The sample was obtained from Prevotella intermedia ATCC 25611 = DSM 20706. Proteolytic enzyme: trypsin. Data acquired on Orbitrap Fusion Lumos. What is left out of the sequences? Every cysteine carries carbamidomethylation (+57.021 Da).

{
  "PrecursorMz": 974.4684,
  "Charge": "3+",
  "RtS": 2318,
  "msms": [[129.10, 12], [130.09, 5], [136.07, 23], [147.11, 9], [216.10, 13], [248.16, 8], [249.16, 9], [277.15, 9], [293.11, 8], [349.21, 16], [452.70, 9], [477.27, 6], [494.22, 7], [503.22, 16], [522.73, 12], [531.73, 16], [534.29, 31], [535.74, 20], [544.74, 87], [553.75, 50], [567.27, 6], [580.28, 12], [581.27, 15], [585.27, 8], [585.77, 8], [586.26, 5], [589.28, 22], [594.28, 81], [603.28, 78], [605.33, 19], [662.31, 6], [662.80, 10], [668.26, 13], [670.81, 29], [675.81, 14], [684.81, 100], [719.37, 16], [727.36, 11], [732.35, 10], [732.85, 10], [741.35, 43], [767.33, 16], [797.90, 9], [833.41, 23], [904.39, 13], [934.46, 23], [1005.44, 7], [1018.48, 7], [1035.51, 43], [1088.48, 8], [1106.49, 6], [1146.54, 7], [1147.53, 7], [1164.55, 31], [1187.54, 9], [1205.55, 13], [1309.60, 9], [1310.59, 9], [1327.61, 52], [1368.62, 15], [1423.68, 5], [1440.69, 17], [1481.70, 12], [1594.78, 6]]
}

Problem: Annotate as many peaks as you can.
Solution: 147.11 y1, 248.16 y2, 349.21 y3, 477.27 y4, 534.29 y5, 605.33 y6, 719.37 y7, 833.41 y8, 934.46 y9, 1035.51 y10, 1164.55 y11, 1327.61 y12, 1440.69 y13, 216.10 b2, 668.26 b6, 767.33 b7, 904.39 b8, 452.70 b8(2+), 1005.44 b9, 503.22 b9(2+), 1106.49 b10, 553.75 b10(2+), 1205.55 b11, 603.28 b11(2+), 1368.62 b12, 684.81 b12(2+), 1481.70 b13, 741.35 b13(2+), 1594.78 b14, 797.90 b14(2+), 129.10 y1-18, 130.09 y1-17, 1018.48 y10-17, 1146.54 y11-18, 1147.53 y11-17, 1309.60 y12-18, 1310.59 y12-17, 1423.68 y13-17, 494.22 b9-18(2+), 1088.48 b10-18, 544.74 b10-18(2+), 1187.54 b11-18, 594.28 b11-18(2+), 675.81 b12-18(2+), 732.35 b13-18(2+), 732.85 b13-17(2+), 249.16 int. YL-28, 277.15 int. YL, 293.11 int. YE, 136.07 immonium Y

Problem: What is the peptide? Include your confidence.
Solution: {"NTADHEVHTTVYLIYETTNNAGQTTK": "99%"}

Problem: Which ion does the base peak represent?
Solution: mz=684.81; ion=b12(2+); description=the first 12 residues (NTADHEVHTTVY), charge 2+

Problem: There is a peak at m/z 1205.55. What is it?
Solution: The ion observed at m/z 1205.55 is b11. It represents the first 11 residues (NTADHEVHTTV), charge 1+.

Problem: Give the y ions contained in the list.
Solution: y1, y2, y3, y4, y5, y6, y7, y8, y9, y10, y11, y12 and y13.

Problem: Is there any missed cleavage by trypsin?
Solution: It has none.